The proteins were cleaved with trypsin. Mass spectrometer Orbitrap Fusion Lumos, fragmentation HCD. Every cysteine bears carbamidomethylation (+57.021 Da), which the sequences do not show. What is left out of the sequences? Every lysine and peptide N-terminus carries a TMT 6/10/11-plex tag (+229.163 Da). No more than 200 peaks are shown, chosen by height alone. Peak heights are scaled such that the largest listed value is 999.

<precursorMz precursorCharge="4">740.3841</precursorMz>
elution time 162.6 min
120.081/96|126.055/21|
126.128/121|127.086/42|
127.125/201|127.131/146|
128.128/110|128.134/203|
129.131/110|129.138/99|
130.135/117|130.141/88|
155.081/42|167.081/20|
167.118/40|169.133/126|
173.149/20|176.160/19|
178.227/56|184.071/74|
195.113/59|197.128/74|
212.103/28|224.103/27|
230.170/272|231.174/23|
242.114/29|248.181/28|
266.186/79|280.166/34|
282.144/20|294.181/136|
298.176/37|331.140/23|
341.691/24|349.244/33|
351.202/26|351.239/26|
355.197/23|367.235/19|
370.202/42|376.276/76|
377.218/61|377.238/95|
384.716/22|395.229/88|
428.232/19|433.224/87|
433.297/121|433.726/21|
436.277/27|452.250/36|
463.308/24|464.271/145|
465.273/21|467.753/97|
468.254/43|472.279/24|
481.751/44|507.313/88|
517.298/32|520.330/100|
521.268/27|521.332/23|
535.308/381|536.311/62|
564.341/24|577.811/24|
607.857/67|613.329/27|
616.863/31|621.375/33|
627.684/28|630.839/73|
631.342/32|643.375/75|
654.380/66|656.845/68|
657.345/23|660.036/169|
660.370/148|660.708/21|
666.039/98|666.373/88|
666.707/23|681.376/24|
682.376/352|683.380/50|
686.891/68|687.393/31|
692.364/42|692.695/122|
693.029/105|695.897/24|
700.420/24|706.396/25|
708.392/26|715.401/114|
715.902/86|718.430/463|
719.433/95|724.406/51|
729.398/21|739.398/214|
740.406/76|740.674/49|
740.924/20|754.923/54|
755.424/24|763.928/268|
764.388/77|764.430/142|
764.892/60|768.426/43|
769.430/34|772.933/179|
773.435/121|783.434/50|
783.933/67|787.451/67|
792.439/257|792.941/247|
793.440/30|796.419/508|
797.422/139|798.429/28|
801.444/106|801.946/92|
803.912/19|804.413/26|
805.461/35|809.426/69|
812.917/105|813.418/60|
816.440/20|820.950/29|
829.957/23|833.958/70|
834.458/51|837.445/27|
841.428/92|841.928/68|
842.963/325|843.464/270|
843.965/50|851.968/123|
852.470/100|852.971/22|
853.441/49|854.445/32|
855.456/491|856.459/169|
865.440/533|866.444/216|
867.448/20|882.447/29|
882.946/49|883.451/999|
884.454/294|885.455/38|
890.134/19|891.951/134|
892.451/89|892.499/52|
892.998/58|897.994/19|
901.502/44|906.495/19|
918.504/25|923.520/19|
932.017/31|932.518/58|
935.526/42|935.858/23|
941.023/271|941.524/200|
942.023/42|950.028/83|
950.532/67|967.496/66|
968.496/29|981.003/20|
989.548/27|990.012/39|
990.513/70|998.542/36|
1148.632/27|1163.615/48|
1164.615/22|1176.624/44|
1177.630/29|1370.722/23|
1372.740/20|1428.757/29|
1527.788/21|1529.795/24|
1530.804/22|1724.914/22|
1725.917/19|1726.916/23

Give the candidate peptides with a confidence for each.
FSAFGGSPPVTGPGSASALRS(ph)PTSGK - fairly confident / FSAFGGSPPVTGPGSAS(ph)ALRSPTSGK - doubtful
The fragments leave the site open.

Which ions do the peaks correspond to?
y1: 376.276
y2: 433.297
y3: 520.330
y4: 621.375
y5: 718.430
y7++: 521.268
y8++: 577.811
y9++: 613.329
y10++: 656.845
y11++: 692.364
y13++: 764.388
y14++: 812.917
y15++: 841.428
y16++: 891.951
y18++: 990.012
y19+++: 692.695
b1: 377.238
b2: 464.271
b3: 535.308
b4: 682.376
b6: 796.419
b7: 883.451
b10: 1176.624
y5-H2O: 700.420
y5-NH3++: 351.202
y6-H3PO4: 787.451
y7-H3PO4++: 472.279
y9-H3PO4++: 564.341
y10-H3PO4++: 607.857
y11-H3PO4++: 643.375
y12-H3PO4++: 686.891
y13-H3PO4++: 715.401
y14-H3PO4++: 763.928
y14-H2O++: 803.912
y15-H3PO4++: 792.439
y16-H3PO4++: 842.963
y16-H2O++: 882.946
y17-H3PO4++: 892.499
y18-H3PO4++: 941.023
y18-H2O++: 981.003
y19-H3PO4++: 989.548
y23-H3PO4++: 1163.615
b3-H2O: 517.298
b7-H2O: 865.440
a1: 349.244
a2: 436.277
a3: 507.313
a4: 654.380
a6: 768.426
a7: 855.456
a10: 1148.632
GP-CO internal: 127.086
GP internal: 155.081
PP-CO internal: 167.118
PV-CO internal: 169.133
PP internal: 195.113
PV internal: 197.128
GPG internal: 212.103
GSP-H2O internal: 224.103
GSP internal: 242.114
PVT-H2O internal: 280.166
SPP internal: 282.144
PPV internal: 294.181
PVT internal: 298.176
PVTG internal: 355.197
PPVT internal: 395.229
PPVTG internal: 452.250
imm. F: 120.081
whole tag: 230.170
tag reporter: 126.128
tag reporter: 127.125
tag reporter: 127.131
tag reporter: 128.128
tag reporter: 128.134
tag reporter: 129.131
tag reporter: 129.138
tag reporter: 130.135
tag reporter: 130.141
whole tag iso1: 231.174
b2 iso1: 465.273
y3 iso1: 521.332
b3 iso1: 536.311
y10++ iso1: 657.345
b4 iso1: 683.380
y12-H3PO4++ iso1: 687.393
y19+++ iso1: 693.029
y13-H3PO4++ iso1: 715.902
y5 iso1: 719.433
y14-H3PO4++ iso1: 764.430
y13++ iso1: 764.892
a6 iso1: 769.430
y15-H3PO4++ iso1: 792.941
y15-H3PO4++ iso2: 793.440
b6 iso1: 797.422
b6 iso2: 798.429
y14-H2O++ iso1: 804.413
y14++ iso1: 813.418
y15++ iso1: 841.928
y16-H3PO4++ iso1: 843.464
y16-H3PO4++ iso2: 843.965
a7 iso1: 856.459
b7-H2O iso1: 866.444
b7-H2O iso2: 867.448
b7 iso1: 884.454
b7 iso2: 885.455
y16++ iso1: 892.451
y17-H3PO4++ iso1: 892.998
y18-H3PO4++ iso1: 941.524
y18-H3PO4++ iso2: 942.023
y18++ iso1: 990.513
b10 iso1: 1177.630